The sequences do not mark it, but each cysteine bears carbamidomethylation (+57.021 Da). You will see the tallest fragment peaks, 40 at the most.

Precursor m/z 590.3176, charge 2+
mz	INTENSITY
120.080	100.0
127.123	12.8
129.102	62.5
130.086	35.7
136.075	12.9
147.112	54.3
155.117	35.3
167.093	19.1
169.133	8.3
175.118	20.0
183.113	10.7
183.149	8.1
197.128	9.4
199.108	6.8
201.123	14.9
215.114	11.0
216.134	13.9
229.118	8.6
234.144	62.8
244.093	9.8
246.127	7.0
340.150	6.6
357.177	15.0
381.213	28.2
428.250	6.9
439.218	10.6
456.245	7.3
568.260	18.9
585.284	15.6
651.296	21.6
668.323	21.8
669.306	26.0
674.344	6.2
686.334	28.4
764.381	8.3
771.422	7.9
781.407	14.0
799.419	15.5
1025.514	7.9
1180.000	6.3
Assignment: [Delta:H(2)C(2)]-KSDVETIFSK
Probability correct: 90%
Monoisotopic mass: 1178.6183 Da
Precursor error: +2.0 ppm
Explained intensity: 79%
Bonds covered: 8 of 9
From protein: RNA-binding protein Raly (RALY, Q9UKM9)
Location: 35-44
Species: Homo sapiens
Neutral mass: 1178.621 Da
Order taken from the database: S2-D3
What each peak is: 147.112 -> y1 | 234.144 -> y2 | 381.213 -> y3 | 1025.514 -> y9 | 155.117 -> b1 | 357.177 -> b3 | 456.245 -> b4 | 585.284 -> b5 | 686.334 -> b6 | 799.419 -> b7 | 129.102 -> y1-H2O | 130.086 -> y1-NH3 | 216.134 -> y2-H2O | 340.150 -> b3-NH3 | 439.218 -> b4-NH3 | 568.260 -> b5-NH3 | 668.323 -> b6-H2O | 669.306 -> b6-NH3 | 781.407 -> b7-H2O | 127.123 -> a1 | 428.250 -> a4 | 771.422 -> a7 | 201.123 -> internal-VE-CO | 229.118 -> internal-VE | 120.080 -> imm. F

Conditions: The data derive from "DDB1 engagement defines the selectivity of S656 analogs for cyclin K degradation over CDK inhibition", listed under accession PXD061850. The specimen is from Homo sapiens. Recorded for this sample: strain: OCI-AML5; material: cells. Enzyme: trypsin. The measurements used Q Exactive HF as the mass spectrometer and HCD for fragmentation.